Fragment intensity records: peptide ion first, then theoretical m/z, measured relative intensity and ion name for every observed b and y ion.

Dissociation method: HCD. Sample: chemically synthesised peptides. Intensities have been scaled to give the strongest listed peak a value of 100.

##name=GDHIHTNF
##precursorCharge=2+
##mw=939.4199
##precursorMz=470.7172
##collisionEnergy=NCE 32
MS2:
m/z=166.086 int=50 id=y1
m/z=173.056 int=11 id=b2
m/z=280.129 int=22 id=y2
m/z=280.632 int=29 id=b5(2+)
m/z=310.115 int=100 id=b3
m/z=331.156 int=33 id=b6(2+)
m/z=381.177 int=5 id=y3
m/z=384.693 int=16 id=y6(2+)
m/z=388.178 int=47 id=b7(2+)
m/z=423.199 int=58 id=b4
m/z=518.236 int=18 id=y4
m/z=560.258 int=55 id=b5
m/z=631.320 int=9 id=y5
m/z=661.305 int=21 id=b6
m/z=768.379 int=6 id=y6
m/z=775.348 int=12 id=b7

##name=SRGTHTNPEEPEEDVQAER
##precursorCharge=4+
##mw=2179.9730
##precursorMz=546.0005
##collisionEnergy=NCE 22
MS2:
m/z=175.119 int=4 id=y1
m/z=252.132 int=6 id=y4(2+)
m/z=301.666 int=8 id=y5(2+)
m/z=304.162 int=7 id=y2
m/z=359.180 int=3 id=y6(2+)
m/z=370.504 int=2 id=b10(3+)
m/z=375.199 int=32 id=y3
m/z=377.683 int=3 id=b7(2+)
m/z=402.855 int=2 id=b11(3+)
m/z=423.701 int=4 id=y7(2+)
m/z=445.869 int=6 id=b12(3+)
m/z=488.883 int=6 id=b13(3+)
m/z=490.731 int=10 id=b9(2+)
m/z=503.257 int=68 id=y4
m/z=527.225 int=7 id=b14(3+)
m/z=536.749 int=8 id=y9(2+)
m/z=539.268 int=1 id=b5
m/z=555.252 int=100 id=b10(2+)
m/z=560.248 int=3 id=b15(3+)
m/z=602.326 int=13 id=y5
m/z=603.779 int=7 id=b11(2+)
m/z=668.300 int=47 id=b12(2+)
m/z=717.353 int=21 id=y6
m/z=732.821 int=15 id=b13(2+)
m/z=754.359 int=6 id=b7
m/z=790.335 int=79 id=b14(2+)
m/z=839.869 int=9 id=b15(2+)
m/z=846.395 int=16 id=y7
m/z=975.438 int=1 id=y8
m/z=1109.497 int=4 id=b10

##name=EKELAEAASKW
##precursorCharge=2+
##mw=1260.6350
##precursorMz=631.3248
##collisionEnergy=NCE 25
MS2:
m/z=205.097 int=83 id=y1
m/z=258.145 int=33 id=b2
m/z=333.192 int=50 id=y2
m/z=387.187 int=50 id=b3
m/z=420.224 int=33 id=y3
m/z=491.261 int=33 id=y4
m/z=500.271 int=33 id=b4
m/z=529.280 int=50 id=b10(2+)
m/z=562.298 int=50 id=y5
m/z=566.803 int=33 id=y10(2+)
m/z=571.309 int=33 id=b5
m/z=691.341 int=67 id=y6
m/z=700.351 int=17 id=b6
m/z=762.378 int=83 id=y7
m/z=842.425 int=33 id=b8
m/z=875.462 int=67 id=y8
m/z=929.457 int=17 id=b9
m/z=1004.505 int=100 id=y9
m/z=1057.552 int=50 id=b10

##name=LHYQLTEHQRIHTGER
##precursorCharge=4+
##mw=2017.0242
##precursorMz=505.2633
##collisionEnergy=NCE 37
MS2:
m/z=175.119 int=31 id=y1
m/z=181.095 int=35 id=y3(2+)
m/z=251.150 int=73 id=b2
m/z=300.148 int=2 id=y5(2+)
m/z=304.162 int=2 id=y2
m/z=361.183 int=12 id=y3
m/z=378.536 int=25 id=y9(3+)
m/z=414.214 int=17 id=b3
m/z=434.741 int=10 id=y7(2+)
m/z=455.232 int=5 id=y11(3+)
m/z=462.231 int=34 id=y4
m/z=492.927 int=3 id=y12(3+)
m/z=498.770 int=46 id=y8(2+)
m/z=542.272 int=22 id=b4
m/z=567.300 int=90 id=y9(2+)
m/z=572.297 int=5 id=b14(3+)
m/z=589.968 int=6 id=y14(3+)
m/z=599.290 int=13 id=y5
m/z=631.821 int=42 id=y10(2+)
m/z=635.654 int=10 id=y15(3+)
m/z=653.836 int=2 id=b10(2+)
m/z=655.356 int=3 id=b5
m/z=682.345 int=71 id=y11(2+)
m/z=712.374 int=12 id=y6
m/z=738.887 int=100 id=y12(2+)
m/z=802.916 int=36 id=y13(2+)
m/z=884.448 int=15 id=y14(2+)
m/z=885.446 int=5 id=b7

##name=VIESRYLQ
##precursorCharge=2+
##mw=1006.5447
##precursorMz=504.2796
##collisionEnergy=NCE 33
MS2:
m/z=147.076 int=8 id=y1
m/z=213.160 int=11 id=b2
m/z=260.160 int=2 id=y2
m/z=579.325 int=1 id=y4
m/z=585.336 int=1 id=b5
m/z=666.357 int=24 id=y5
m/z=748.399 int=3 id=b6
m/z=795.400 int=100 id=y6
m/z=861.483 int=3 id=b7
m/z=908.484 int=16 id=y7

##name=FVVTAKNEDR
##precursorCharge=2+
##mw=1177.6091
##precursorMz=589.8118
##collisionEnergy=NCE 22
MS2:
m/z=175.119 int=25 id=y1
m/z=247.144 int=50 id=b2
m/z=290.146 int=35 id=y2
m/z=346.213 int=20 id=b3
m/z=417.209 int=25 id=y7(2+)
m/z=419.188 int=3 id=y3
m/z=447.260 int=9 id=b4
m/z=466.743 int=100 id=y8(2+)
m/z=516.278 int=12 id=y9(2+)
m/z=518.297 int=11 id=b5
m/z=533.231 int=22 id=y4
m/z=646.392 int=4 id=b6
m/z=661.326 int=25 id=y5
m/z=732.363 int=22 id=y6
m/z=833.411 int=57 id=y7
m/z=889.478 int=20 id=b8
m/z=932.480 int=47 id=y8
m/z=1004.505 int=18 id=b9

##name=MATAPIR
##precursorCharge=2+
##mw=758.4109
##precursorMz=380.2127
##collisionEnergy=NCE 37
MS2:
m/z=175.119 int=80 id=y1
m/z=203.085 int=26 id=b2
m/z=288.203 int=11 id=y2
m/z=304.133 int=7 id=b3
m/z=385.256 int=77 id=y3
m/z=456.293 int=46 id=y4
m/z=557.341 int=100 id=y5
m/z=628.378 int=73 id=y6

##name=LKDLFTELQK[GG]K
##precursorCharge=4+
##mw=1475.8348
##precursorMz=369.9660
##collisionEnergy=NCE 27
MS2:
m/z=147.113 int=18 id=y1
m/z=179.110 int=2 id=b3(2+)
m/z=242.186 int=13 id=b2
m/z=287.499 int=2 id=y6(3+)
m/z=309.186 int=3 id=b5(2+)
m/z=315.700 int=13 id=y4(2+)
m/z=357.213 int=39 id=b3
m/z=359.710 int=2 id=b6(2+)
m/z=389.251 int=50 id=y2
m/z=424.232 int=3 id=b7(2+)
m/z=430.745 int=16 id=y6(2+)
m/z=470.297 int=24 id=b4
m/z=504.280 int=28 id=y7(2+)
m/z=517.309 int=33 id=y3
m/z=617.366 int=13 id=b5
m/z=630.393 int=100 id=y4
m/z=718.413 int=3 id=b6
m/z=759.436 int=18 id=y5
m/z=847.456 int=5 id=b7
m/z=860.484 int=4 id=y6

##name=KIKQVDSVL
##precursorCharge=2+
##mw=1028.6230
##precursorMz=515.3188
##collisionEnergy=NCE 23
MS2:
m/z=132.102 int=21 id=y1
m/z=231.170 int=11 id=y2
m/z=242.186 int=11 id=b2
m/z=356.721 int=7 id=b6(2+)
m/z=370.281 int=5 id=b3
m/z=400.237 int=18 id=b7(2+)
m/z=433.229 int=5 id=y4
m/z=449.771 int=100 id=b8(2+)
m/z=498.340 int=6 id=b4
m/z=597.408 int=18 id=b5
m/z=712.435 int=21 id=b6
m/z=788.451 int=15 id=y7
m/z=799.467 int=33 id=b7
m/z=898.536 int=37 id=b8
m/z=901.535 int=12 id=y8

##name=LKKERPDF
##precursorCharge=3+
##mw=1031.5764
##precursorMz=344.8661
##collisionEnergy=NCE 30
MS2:
m/z=166.086 int=83 id=y1
m/z=242.186 int=13 id=b2
m/z=281.113 int=10 id=y2
m/z=328.216 int=12 id=b5(2+)
m/z=376.742 int=6 id=b6(2+)
m/z=378.166 int=8 id=y3
m/z=396.206 int=17 id=y6(2+)
m/z=434.256 int=49 id=b7(2+)
m/z=460.253 int=70 id=y7(2+)
m/z=534.267 int=17 id=y4
m/z=663.310 int=86 id=y5
m/z=791.405 int=100 id=y6

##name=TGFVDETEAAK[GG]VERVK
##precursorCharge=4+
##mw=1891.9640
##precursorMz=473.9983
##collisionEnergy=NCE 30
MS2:
m/z=147.113 int=13 id=y1
m/z=159.076 int=22 id=b2
m/z=246.181 int=4 id=y2
m/z=306.145 int=35 id=b3
m/z=402.282 int=9 id=y3
m/z=405.213 int=11 id=b4
m/z=436.769 int=16 id=y6(2+)
m/z=472.288 int=38 id=y7(2+)
m/z=507.806 int=100 id=y8(2+)
m/z=520.240 int=24 id=b5
m/z=531.325 int=15 id=y4
m/z=572.328 int=81 id=y9(2+)
m/z=622.852 int=61 id=y10(2+)
m/z=630.393 int=23 id=y5
m/z=649.283 int=8 id=b6
m/z=687.373 int=14 id=y11(2+)
m/z=744.886 int=37 id=y12(2+)
m/z=794.420 int=13 id=y13(2+)
m/z=872.531 int=11 id=y6
m/z=943.568 int=7 id=y7

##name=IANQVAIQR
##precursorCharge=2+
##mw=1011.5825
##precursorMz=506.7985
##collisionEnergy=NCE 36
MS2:
m/z=175.119 int=21 id=y1
m/z=185.128 int=28 id=b2
m/z=299.171 int=10 id=b3
m/z=303.178 int=18 id=y2
m/z=416.262 int=21 id=y3
m/z=427.230 int=6 id=b4
m/z=487.299 int=100 id=y4
m/z=526.298 int=2 id=b5
m/z=586.367 int=66 id=y5
m/z=597.336 int=1 id=b6
m/z=714.426 int=27 id=y6
m/z=828.469 int=48 id=y7
m/z=899.506 int=38 id=y8

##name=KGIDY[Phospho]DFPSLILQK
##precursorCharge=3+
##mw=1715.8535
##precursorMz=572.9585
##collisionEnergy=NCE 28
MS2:
m/z=147.113 int=10 id=y1
m/z=275.171 int=9 id=y2
m/z=299.208 int=2 id=b3
m/z=388.255 int=21 id=y3
m/z=399.758 int=88 id=y7(2+)
m/z=414.235 int=5 id=b4
m/z=501.340 int=24 id=y4
m/z=508.710 int=2 id=b8(2+)
m/z=614.424 int=19 id=y5
m/z=657.264 int=9 id=b5
m/z=701.456 int=47 id=y6
m/z=772.291 int=100 id=b6
m/z=798.508 int=52 id=y7
m/z=919.360 int=85 id=b7
m/z=1103.444 int=6 id=b9
m/z=1216.529 int=2 id=b10

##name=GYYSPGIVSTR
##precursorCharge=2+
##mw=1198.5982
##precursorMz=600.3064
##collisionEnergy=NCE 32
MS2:
m/z=175.119 int=3 id=y1
m/z=221.092 int=17 id=b2
m/z=276.167 int=1 id=y2
m/z=363.199 int=8 id=y3
m/z=365.216 int=35 id=y7(2+)
m/z=384.155 int=11 id=b3
m/z=408.732 int=3 id=y8(2+)
m/z=462.267 int=16 id=y4
m/z=471.187 int=4 id=b4
m/z=575.351 int=5 id=y5
m/z=632.373 int=16 id=y6
m/z=729.425 int=100 id=y7
m/z=816.457 int=43 id=y8
m/z=979.521 int=20 id=y9